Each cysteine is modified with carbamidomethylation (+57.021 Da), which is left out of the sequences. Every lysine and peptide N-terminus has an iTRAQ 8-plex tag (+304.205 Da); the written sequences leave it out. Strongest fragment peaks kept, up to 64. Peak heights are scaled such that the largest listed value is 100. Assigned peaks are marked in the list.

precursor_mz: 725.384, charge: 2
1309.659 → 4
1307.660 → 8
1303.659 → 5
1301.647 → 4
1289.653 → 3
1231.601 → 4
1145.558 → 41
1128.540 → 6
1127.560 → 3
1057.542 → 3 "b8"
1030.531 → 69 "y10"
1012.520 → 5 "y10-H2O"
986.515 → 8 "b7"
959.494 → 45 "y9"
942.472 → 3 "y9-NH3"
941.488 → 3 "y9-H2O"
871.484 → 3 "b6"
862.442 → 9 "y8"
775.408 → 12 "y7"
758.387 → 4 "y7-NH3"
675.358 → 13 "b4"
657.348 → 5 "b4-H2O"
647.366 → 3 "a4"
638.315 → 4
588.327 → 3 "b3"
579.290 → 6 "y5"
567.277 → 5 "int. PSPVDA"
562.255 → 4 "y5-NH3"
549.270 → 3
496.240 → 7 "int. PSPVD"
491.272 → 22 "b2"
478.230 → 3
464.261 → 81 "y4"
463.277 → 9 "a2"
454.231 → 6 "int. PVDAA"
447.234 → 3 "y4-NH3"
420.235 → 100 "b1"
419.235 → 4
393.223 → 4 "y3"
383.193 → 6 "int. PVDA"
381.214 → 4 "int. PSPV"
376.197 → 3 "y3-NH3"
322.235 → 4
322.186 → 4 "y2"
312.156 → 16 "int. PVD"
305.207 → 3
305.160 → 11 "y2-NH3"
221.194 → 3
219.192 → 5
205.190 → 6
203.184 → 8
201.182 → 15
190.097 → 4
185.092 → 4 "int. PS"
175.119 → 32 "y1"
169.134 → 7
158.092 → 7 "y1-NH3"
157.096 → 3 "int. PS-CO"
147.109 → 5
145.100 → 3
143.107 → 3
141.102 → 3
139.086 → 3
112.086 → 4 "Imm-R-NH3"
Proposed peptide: DAPSPVDAAFR
Chance of being right: 0.99
Other possibilities: none
Chemical formula: C57[13C]7H100N17[15N]O20; Theoretical neutral mass: 1448.7566 Da; Bonds covered: 9 of 10; Observed mass: 1448.753 Da; Residues whose order the peaks leave open: P5-V6

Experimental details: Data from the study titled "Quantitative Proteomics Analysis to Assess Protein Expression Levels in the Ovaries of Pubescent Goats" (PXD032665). Origin (species): Capra hircus. Conditions of this sample: strain: Anhui white goat; material: ovary; itraq mix: prepubertal and pubertal ovaries. Proteins were subjected to digestion with trypsin. Measured on Q Exactive HF.